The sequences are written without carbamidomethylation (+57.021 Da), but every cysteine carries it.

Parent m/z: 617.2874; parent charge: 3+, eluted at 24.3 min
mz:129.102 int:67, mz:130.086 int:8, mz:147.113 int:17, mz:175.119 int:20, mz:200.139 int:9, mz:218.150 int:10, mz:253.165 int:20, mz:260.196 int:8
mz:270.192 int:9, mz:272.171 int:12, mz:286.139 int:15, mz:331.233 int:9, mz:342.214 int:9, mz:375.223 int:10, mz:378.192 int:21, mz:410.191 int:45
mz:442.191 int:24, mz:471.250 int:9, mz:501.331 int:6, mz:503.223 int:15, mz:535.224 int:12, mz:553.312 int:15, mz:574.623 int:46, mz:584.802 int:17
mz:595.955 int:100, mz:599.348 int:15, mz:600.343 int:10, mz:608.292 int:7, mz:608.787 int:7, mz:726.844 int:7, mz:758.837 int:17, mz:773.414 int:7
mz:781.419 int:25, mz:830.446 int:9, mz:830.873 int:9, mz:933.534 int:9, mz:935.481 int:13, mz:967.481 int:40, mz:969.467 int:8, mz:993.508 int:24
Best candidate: IRPADIDADM[Oxidation]REM[Oxidation]ER - 0.90
Molecular formula: C73H124N24O28S2; Monoisotopic mass: 1848.8458 Da; Precursor error: -2.9 ppm; Matched intensity: 44%; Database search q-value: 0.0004; Neutral mass: 1848.840 Da; Residues the ladder does not order: I1-R2, P3-D5, I6-D7, A8-D9, M10-E14
Labelled peaks:
mz:129.102 int:67 <unknown>, mz:130.086 int:8 <unknown>, mz:147.113 int:17 <unknown>, mz:175.119 int:20 <y1>, mz:200.139 int:9 <unknown>, mz:218.150 int:10 <unknown>, mz:253.165 int:20 <b2-17>, mz:260.196 int:8 <unknown>
mz:270.192 int:9 <b2>, mz:272.171 int:12 <unknown>, mz:286.139 int:15 <unknown>, mz:331.233 int:9 <unknown>, mz:342.214 int:9 <unknown>, mz:375.223 int:10 <unknown>, mz:378.192 int:21 <unknown>, mz:410.191 int:45 <y6-64^2>
mz:442.191 int:24 <y6^2>, mz:471.250 int:9 <unknown>, mz:501.331 int:6 <unknown>, mz:503.223 int:15 <y8-64^2>, mz:535.224 int:12 <y8^2>, mz:553.312 int:15 <b5>, mz:574.623 int:46 <unknown>, mz:584.802 int:17 <unknown>
mz:595.955 int:100 <prec-64^3>, mz:599.348 int:15 <unknown>, mz:600.343 int:10 <unknown>, mz:608.292 int:7 <unknown>, mz:608.787 int:7 <unknown>, mz:726.844 int:7 <unknown>, mz:758.837 int:17 <unknown>, mz:773.414 int:7 <unknown>
mz:781.419 int:25 <b7>, mz:830.446 int:9 <unknown>, mz:830.873 int:9 <unknown>, mz:933.534 int:9 <unknown>, mz:935.481 int:13 <unknown>, mz:967.481 int:40 <b9>, mz:969.467 int:8 <unknown>, mz:993.508 int:24 <unknown>

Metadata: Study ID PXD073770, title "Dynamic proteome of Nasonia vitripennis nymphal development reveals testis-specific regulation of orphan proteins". The sample was prepared from Nasonia vitripennis. Enzymatic digestion was performed using trypsin. Data were collected on Q Exactive HF.